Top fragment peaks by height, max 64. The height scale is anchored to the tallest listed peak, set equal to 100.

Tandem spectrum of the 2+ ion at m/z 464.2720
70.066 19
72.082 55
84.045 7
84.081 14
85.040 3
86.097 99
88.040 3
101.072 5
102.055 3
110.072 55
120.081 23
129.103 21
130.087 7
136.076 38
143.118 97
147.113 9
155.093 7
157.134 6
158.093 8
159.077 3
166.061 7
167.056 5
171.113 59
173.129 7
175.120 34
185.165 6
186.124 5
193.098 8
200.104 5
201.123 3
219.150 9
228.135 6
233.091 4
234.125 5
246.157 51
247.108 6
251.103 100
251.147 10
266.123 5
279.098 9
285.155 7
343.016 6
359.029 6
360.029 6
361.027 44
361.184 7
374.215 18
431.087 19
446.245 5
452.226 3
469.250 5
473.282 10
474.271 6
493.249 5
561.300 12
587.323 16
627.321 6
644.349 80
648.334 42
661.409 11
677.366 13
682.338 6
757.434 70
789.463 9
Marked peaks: y1 175.12, y2 246.16, y3 374.22, y4 473.28, y5 587.32, y6 644.35, y7 757.43, b2 171.11, y1-NH3 158.09, y6-NH3 627.32, a2 143.12, int(QA) 200.10, int(VQ) 228.14, int(LGN) 285.16, immonium V 72.08, immonium Q-NH3 84.05, immonium L/I 86.10, immonium Q 101.07
What it could be: {"AVLGNVQAR": 0.99}
Formula: C39H70N14O12 | Theoretical neutral mass: 926.5298 Da | Error: -0.3 ppm | Bonds covered: 7 of 8 | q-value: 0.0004 | Measured neutral mass: 926.529 Da | Residues the ladder does not order: A1-V2

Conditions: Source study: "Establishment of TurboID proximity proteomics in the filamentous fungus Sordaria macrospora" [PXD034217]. The sample derives from Sordaria macrospora. The sample: material: mycelium; medium: Sordaria Westergaard's medium with 50 nM biotin and 40 mg/L arginine; time: 4 days growth; treatment: biotin boost 10 µM, 30 min; extract: biotin affinity purification (Strep-Tactin). The protease here was trypsin. Instrument for these spectra: Q Exactive HF. Processing: isotope clusters collapsed and converted to charge 1; other peaks left as measured.